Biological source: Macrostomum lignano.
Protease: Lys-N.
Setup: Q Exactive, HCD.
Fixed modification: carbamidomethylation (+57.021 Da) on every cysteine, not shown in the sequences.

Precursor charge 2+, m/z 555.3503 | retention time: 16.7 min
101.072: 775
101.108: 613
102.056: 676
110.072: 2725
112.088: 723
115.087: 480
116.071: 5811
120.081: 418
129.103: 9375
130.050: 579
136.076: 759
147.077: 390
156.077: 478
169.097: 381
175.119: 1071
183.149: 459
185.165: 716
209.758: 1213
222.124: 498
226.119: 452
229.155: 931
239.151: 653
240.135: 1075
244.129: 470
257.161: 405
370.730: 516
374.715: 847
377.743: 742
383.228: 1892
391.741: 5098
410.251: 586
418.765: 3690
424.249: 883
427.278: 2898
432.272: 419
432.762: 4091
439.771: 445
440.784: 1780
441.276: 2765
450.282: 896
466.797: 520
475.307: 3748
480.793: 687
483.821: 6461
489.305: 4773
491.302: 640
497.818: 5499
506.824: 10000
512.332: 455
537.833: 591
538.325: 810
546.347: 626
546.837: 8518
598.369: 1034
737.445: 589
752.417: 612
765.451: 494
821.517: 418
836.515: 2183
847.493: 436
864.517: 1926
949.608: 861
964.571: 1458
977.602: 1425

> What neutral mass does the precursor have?
The neutral mass is 1108.686 Da, from (m/z − 1.00728) × 2.

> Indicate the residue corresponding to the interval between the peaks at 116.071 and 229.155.
The gap comes to 113.084. The residue that fits is leucine or isoleucine (L/I), residue mass 113.084.

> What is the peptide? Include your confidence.
KQVRNRVIP 0.99

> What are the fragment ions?
116.071: y1+
229.155: y2+
598.369: y5+
377.743: y6++
427.278: y7++
491.302: y8++
257.161: b2+
512.332: b4+
391.741: b6++
441.276: b7++
497.818: b8++
737.445: y6-NH3+
836.515: y7-NH3+
964.571: y8-NH3+
239.151: b2-H2O+
240.135: b2-NH3+
765.451: b6-NH3+
383.228: b6-NH3++
864.517: b7-NH3+
432.272: b7-H2O++
432.762: b7-NH3++
977.602: b8-NH3+
489.305: b8-NH3++
101.108: a1+
546.347: parent-H2O++
546.837: parent-NH3++
101.072: imm Q
112.088: imm R-NH3